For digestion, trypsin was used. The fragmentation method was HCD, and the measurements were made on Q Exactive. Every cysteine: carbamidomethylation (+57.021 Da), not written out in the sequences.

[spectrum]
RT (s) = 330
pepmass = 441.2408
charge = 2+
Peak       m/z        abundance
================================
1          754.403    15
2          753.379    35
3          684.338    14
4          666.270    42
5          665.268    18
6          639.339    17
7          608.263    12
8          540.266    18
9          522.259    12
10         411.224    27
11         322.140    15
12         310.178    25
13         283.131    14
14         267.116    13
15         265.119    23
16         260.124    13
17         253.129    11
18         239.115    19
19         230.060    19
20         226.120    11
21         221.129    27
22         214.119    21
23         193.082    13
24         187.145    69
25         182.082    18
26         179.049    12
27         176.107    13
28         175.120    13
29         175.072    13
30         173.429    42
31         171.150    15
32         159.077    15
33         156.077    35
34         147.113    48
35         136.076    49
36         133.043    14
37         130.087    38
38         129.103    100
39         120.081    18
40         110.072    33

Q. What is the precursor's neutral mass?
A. 880.467 Da [(m/z − 1.00728) × 2].

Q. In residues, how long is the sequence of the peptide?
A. It has 7 residues.

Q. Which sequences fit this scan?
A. KNVETYK (confidence 0.99)

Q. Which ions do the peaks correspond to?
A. y1-H2O = 129.103, y1-NH3 = 130.087, Imm-Y = 136.076, y1 = 147.113, b2-NH3 = 226.120, y2 = 310.178, y3 = 411.224, y4-H2O = 522.259, y4 = 540.266, y5 = 639.339, y6 = 753.379

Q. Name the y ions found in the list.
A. y1, y2, y3, y4, y5 and y6.

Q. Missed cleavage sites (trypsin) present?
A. Missed after K1; count 1.